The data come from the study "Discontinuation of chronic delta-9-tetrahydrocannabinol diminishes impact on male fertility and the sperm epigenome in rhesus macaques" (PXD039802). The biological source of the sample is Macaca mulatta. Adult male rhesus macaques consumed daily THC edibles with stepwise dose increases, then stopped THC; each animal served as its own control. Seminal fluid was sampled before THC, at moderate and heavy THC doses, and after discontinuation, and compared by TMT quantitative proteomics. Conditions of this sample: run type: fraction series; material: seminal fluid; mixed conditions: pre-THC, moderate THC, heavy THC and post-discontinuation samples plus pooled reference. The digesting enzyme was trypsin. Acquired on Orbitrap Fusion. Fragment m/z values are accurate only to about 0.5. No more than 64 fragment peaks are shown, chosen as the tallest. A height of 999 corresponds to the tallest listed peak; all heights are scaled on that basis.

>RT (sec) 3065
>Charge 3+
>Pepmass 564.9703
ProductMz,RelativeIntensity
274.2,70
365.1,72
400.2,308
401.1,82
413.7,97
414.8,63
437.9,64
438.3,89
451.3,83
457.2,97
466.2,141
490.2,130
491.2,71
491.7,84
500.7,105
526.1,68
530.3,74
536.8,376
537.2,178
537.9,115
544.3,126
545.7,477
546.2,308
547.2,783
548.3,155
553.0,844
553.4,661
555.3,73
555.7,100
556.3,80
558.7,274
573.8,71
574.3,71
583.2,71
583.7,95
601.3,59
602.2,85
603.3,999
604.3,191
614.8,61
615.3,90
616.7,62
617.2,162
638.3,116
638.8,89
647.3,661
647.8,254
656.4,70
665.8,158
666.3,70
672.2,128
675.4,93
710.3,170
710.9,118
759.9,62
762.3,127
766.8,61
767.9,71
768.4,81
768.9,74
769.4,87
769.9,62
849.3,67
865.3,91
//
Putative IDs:
#1 [TMTpro]-GQLPSGSSQFPQR (confident, 99%)
PTMs: a TMTpro tag on the N-terminus
Calculated mass: 1691.8916 Da
Precursor mass error: -1.5 ppm
Precursor neutral mass: 1691.889 Da
Order not fixed by the main ion series: P4-G6, P11-Q12
Fragment annotation: 274.2 = y4^2+; 400.2 = y3; 401.1 = y3 M+1; 413.7 = b6-H2O^2+; 457.2 = b7-H2O^2+; 466.2 = b7^2+; 490.2 = b2; 500.7 = b8-H2O^2+; 530.3 = y4-NH3; 545.7 = y10^2+; 547.2 = y4; 548.3 = y4 M+1; 573.8 = b9^2+; 602.2 = y11^2+; 603.3 = b3; 604.3 = b3 M+1; 638.3 = b10-H2O^2+; 647.3 = b10^2+; 666.3 = y12^2+; 675.4 = y5; 759.9 = b12^2+; 762.3 = y6; 769.4 = b5-H2O; 849.3 = y7